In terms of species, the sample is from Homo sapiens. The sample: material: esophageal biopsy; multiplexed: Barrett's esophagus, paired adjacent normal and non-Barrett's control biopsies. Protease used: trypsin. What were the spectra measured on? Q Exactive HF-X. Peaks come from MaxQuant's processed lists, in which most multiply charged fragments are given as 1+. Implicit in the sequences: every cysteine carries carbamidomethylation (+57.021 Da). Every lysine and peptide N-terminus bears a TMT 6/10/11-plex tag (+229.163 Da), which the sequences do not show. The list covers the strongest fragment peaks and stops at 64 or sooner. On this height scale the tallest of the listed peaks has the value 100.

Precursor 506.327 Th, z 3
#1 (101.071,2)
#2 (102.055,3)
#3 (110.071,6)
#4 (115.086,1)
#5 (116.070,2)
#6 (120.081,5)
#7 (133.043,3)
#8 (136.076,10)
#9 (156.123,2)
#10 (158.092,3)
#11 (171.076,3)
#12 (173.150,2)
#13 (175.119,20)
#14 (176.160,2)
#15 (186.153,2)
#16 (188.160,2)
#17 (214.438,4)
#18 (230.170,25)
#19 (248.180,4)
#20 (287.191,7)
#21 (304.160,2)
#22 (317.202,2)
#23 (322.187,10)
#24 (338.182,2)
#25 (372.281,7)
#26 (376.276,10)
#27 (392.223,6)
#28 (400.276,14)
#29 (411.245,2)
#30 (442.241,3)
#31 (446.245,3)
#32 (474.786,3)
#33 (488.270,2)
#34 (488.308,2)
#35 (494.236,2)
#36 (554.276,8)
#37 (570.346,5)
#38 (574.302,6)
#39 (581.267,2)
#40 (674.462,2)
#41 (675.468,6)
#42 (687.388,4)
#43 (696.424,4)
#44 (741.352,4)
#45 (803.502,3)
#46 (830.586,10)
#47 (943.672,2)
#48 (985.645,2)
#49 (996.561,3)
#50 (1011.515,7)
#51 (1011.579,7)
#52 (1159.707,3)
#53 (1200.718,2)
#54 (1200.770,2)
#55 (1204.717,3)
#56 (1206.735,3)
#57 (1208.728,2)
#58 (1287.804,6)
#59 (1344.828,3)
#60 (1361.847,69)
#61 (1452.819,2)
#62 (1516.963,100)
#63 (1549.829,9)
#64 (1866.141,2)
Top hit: SEQLPKK
Confidence: 0.90
PTMs: only the fixed ones; Matched intensity: 37%; Bonds covered: 5 of 6; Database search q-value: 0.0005; Neutral mass: 1515.959 Da; Order not shown by the fragments: P5-K6
Fragment assignments:
376.276 y1+
830.586 y3+
943.672 y4+
1200.770 y6+
317.202 b1+
446.245 b2+
574.302 b3+
687.388 b4+
1516.963 precursor+
101.071 Q immonium
102.055 E immonium
230.170 intact tag